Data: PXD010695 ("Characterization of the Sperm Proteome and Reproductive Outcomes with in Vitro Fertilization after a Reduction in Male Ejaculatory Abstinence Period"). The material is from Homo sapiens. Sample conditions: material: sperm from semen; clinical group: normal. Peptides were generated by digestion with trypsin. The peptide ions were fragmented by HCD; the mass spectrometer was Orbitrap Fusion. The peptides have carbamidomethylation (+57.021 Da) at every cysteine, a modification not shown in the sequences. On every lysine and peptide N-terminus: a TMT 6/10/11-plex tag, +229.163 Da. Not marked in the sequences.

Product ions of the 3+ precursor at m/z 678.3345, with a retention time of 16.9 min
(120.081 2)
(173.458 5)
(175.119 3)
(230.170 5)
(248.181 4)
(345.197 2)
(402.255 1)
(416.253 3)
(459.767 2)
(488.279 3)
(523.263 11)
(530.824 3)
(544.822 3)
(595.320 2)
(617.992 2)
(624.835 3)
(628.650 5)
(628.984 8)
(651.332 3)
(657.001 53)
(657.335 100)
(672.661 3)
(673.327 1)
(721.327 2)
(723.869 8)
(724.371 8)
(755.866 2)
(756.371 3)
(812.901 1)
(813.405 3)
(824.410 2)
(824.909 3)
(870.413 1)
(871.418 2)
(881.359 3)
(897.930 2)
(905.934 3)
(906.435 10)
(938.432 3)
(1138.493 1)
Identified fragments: 657.335 [precursor-64^3+ iso1], 657.001 [precursor-64^3+], 523.263 [y5], 230.170 [cleaved tag], 544.822 [b6^2+], 416.253 [b3^2+], 175.119 [y1], 488.279 [b5^2+], 756.371 [b9^2+ iso1], 881.359 [y8-64], 672.661 [precursor-17^3+], 624.835 [b7^2+], 755.866 [b9^2+], 345.197 [b1], 120.081 [imm F], 721.327 [y7-64], 459.767 [b4^2+], 1138.493 [y11-64]
ID: DKESGICM(ox)DSGGFR
Assignment confidence: 0.90
Modifications: oxidation on M8; Elemental formula: C78[13C]8H139N21[15N]2O29S2; Monoisotopic mass: 2031.9760 Da; Share of listed intensity explained: 71%; Backbone bonds with an ion: 8 of 13; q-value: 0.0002; Measured neutral mass: 2031.982 Da